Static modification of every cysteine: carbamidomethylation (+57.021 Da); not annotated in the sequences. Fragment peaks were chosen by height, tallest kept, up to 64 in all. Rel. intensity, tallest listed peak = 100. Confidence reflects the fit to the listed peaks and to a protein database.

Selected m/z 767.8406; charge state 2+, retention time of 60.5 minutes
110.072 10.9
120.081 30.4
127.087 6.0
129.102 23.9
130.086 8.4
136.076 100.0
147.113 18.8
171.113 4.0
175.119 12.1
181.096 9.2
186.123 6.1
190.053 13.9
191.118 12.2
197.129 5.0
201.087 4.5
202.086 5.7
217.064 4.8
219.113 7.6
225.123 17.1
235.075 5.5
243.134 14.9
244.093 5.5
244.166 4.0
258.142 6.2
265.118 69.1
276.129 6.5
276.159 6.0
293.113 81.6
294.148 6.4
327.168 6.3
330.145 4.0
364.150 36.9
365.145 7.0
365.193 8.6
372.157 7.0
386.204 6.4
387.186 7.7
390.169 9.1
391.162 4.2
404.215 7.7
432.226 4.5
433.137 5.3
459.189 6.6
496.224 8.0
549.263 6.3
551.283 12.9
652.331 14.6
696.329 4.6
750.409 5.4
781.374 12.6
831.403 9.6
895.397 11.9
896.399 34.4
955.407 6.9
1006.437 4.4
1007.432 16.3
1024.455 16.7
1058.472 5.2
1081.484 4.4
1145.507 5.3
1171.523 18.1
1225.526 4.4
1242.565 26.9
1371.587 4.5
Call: YEAFQDETFQEK
ID confidence: 0.99
Competing matches: nothing close
Modified residues: none | Formula: C69H95N15O25 | Calculated mass: 1533.6624 Da | Precursor mass error: +2.8 ppm | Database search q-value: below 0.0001 | From protein: Hephaestin (HEPH, Q9BQS7) | Protein positions: 433-444 | Observed mass: 1533.667 Da
Fragment ions:
mz,ion
136.08,imm Y
293.11,b2
265.12,a2
364.15,b3
896.40,y7
120.08,imm F
1242.57,y10
129.10,y1-H2O
147.11,y1
1171.52,y9
1024.46,y8
1007.43,y8-NH3
652.33,y5
551.28,y4
781.37,y6
191.12,int(AF-CO)
130.09,y1-NH3
387.19,y3-NH3
404.22,y3
219.11,int(AF)
386.20,y3-H2O
258.14,y2-H2O
244.09,int(QD)
201.09,int(EA)
391.16,int(FQD)

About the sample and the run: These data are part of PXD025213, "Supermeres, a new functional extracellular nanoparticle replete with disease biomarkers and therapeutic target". Sample: Homo sapiens. Protease for the digest: trypsin. MS2 spectra: HCD, acquired on Q Exactive Plus.